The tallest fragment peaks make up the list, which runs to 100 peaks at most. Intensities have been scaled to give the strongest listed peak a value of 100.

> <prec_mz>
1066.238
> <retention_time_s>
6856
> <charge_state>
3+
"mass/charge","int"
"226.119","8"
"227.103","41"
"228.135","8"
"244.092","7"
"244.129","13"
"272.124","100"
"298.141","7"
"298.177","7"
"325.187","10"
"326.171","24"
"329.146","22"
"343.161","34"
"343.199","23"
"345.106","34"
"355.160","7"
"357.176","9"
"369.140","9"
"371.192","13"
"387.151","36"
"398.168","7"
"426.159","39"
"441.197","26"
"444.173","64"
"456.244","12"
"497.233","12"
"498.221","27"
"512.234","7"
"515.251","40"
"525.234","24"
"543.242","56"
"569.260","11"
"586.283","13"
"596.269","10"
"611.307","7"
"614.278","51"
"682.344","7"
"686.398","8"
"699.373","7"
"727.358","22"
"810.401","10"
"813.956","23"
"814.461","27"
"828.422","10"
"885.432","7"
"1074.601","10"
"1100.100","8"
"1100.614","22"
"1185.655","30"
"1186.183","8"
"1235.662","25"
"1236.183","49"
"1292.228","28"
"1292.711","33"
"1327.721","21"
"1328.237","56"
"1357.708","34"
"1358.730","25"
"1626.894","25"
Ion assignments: 686.398 y6, 1074.601 y10, 1357.708 y13 +PGE, 1626.894 y15 +LR, 813.956 y15^2, 1100.100 y21^2, 1235.662 y24^2 +TGI, 1292.228 y25^2 +L, 1327.721 y26^2 +A, 272.124 b3 +GDV, 387.151 b4 +D, 444.173 b5 +G, 543.242 b6 +V, 614.278 b7 +A, 727.358 b8 +L, 828.422 b9 +T, 885.432 b10 +G, 1185.655 y11-18, 369.140 b4-18, 426.159 b5-18, 525.234 b6-18, 596.269 b7-18, 810.401 b9-18, 244.129 a3, 586.283 a7, 228.135 internal GVA, 343.161 internal DGVA, 343.199 internal ALTG, 355.160 internal PGEA, 371.192 internal VDGV, 814.461 y15^2+i
Best candidate: GDVDGVALTGITLATADLRPGEAFVAIQGVNR 0.90
Modifications: none | Matched intensity: 60% | Precursor neutral mass: 3195.692 Da | Order taken from the database: G1-V3, T12-D17, L18-R19, P20-E22, A23-A26, I27-R32

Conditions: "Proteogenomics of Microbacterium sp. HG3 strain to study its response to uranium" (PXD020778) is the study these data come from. Organism(s): Microbacterium sp. The sample: strain: HG3. The protease used was trypsin. Run on Q Exactive HF.